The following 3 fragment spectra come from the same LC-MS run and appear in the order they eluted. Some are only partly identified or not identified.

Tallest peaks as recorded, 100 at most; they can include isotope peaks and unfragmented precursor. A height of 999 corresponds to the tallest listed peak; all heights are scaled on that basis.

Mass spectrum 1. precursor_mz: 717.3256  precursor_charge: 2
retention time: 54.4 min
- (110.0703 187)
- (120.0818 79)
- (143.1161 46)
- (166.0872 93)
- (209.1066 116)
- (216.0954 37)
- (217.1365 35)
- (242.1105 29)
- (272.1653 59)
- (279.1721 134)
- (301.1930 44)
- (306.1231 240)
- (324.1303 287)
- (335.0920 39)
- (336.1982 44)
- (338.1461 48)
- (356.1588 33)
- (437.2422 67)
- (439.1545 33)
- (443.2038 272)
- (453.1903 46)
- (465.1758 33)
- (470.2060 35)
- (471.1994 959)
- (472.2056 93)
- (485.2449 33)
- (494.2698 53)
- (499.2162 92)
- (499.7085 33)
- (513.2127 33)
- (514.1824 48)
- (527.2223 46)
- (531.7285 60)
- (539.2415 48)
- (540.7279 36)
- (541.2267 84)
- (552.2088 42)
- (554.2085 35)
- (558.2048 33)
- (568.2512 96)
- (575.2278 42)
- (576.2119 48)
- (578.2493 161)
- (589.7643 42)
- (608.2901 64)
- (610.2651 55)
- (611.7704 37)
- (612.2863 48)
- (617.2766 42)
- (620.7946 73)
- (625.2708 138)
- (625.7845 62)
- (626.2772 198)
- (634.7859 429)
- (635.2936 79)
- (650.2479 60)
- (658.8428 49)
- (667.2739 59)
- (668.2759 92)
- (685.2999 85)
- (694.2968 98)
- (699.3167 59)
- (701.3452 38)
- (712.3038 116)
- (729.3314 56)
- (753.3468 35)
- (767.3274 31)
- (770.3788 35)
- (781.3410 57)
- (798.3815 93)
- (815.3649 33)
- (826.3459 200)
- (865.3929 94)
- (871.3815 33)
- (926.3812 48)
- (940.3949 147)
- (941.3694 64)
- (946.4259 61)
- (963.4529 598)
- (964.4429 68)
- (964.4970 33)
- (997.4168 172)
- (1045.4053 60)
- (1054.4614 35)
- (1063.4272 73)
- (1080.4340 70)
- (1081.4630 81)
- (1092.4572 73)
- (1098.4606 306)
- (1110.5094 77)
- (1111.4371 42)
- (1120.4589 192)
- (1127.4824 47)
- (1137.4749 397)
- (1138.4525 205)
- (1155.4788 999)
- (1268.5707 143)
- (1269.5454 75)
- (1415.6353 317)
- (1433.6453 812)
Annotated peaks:
166.0872 y1
279.1721 y2
336.1982 y3
437.2422 y4
494.2698 y5
963.4529 y10
1110.5094 y11
209.1066 b2
324.1303 b3
471.1994 b4
568.2512 b5
625.2708 b6
712.3038 b7
826.3459 b8
940.3949 b9
997.4168 b10
499.2162 b10++
1098.4606 b11
1155.4788 b12
578.2493 b12++
1268.5707 b13
634.7859 b13++
946.4259 y10-NH3
306.1231 b3-H2O
453.1903 b4-H2O
694.2968 b7-H2O
1080.4340 b11-H2O
540.7279 b11-H2O++
541.2267 b11-NH3++
1137.4749 b12-H2O
1138.4525 b12-NH3
625.7845 b13-H2O++
626.2772 b13-NH3++
443.2038 a4
1127.4824 a12
1433.6453 parent
356.1588 int PGSN
527.2223 int PGSNNG
110.0703 immonium H
120.0818 immonium F
472.2056 b4 iso1
635.2936 b13++ iso1
Rank 1: HADFPGSNNGTGLF (confidence 0.99)

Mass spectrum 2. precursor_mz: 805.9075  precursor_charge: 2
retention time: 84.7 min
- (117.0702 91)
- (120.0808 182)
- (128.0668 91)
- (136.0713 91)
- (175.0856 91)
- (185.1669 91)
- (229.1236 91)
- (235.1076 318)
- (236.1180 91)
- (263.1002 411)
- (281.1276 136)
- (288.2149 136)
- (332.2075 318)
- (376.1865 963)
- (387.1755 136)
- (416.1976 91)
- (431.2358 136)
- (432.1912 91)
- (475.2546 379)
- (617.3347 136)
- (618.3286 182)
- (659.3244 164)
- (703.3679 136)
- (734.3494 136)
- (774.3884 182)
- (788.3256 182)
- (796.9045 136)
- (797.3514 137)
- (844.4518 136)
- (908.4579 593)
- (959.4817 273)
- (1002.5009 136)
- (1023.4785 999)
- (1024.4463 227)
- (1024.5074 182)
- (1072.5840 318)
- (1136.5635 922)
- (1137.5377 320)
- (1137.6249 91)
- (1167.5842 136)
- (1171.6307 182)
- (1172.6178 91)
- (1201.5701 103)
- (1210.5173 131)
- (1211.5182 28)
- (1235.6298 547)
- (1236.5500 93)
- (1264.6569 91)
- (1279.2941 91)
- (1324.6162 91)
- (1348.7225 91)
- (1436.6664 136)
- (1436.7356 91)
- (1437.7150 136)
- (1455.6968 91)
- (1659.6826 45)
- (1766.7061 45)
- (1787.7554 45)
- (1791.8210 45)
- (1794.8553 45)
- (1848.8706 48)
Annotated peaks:
908.4579 y8
1023.4785 y9
1136.5635 y10
1235.6298 y11
1348.7225 y12
263.1002 b2
376.1865 b3
475.2546 b4
703.3679 b6
1210.5173 b11
844.4518 y8-CH4SO
959.4817 y9-CH4SO
1171.6307 y11-CH4SO
235.1076 a2
796.9045 parent-H2O++
120.0808 immonium F
1211.5182 b11 iso1
Rank 1: DFIVIDGSM[+15.9949]SELIR (confidence 0.90)

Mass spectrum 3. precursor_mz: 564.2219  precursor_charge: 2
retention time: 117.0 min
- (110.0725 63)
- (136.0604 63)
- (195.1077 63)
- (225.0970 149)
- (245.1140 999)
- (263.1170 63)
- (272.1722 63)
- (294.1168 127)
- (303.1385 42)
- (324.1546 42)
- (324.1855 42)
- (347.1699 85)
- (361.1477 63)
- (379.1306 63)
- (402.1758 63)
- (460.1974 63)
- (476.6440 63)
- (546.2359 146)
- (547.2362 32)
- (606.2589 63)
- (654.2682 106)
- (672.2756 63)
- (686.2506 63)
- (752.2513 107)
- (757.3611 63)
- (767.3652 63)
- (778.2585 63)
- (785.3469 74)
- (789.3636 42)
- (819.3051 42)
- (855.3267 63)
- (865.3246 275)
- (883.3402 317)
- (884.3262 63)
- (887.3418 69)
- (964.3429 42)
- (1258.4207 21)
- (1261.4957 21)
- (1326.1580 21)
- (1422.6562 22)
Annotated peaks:
245.1140 y2
225.0970 b2
883.3402 b8
294.1168 b3-H3PO4
672.2756 b7-H3PO4
752.2513 b7-H2O
785.3469 b8-H3PO4
865.3246 b8-H2O
110.0725 immonium H
Rank 1: SHS[+79.9663]FSGSIPE (confidence 0.45) / SHSFSGS[+79.9663]IPE (confidence 0.15) / SHSFS[+79.9663]GSIPE (confidence 0.05)
The peaks do not settle the modification site.

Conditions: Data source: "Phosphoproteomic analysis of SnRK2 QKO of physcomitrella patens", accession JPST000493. Experimental condition: organism: Physcomitrella patens. Protein digestion was performed with trypsin. MS used: TripleTOF 5600.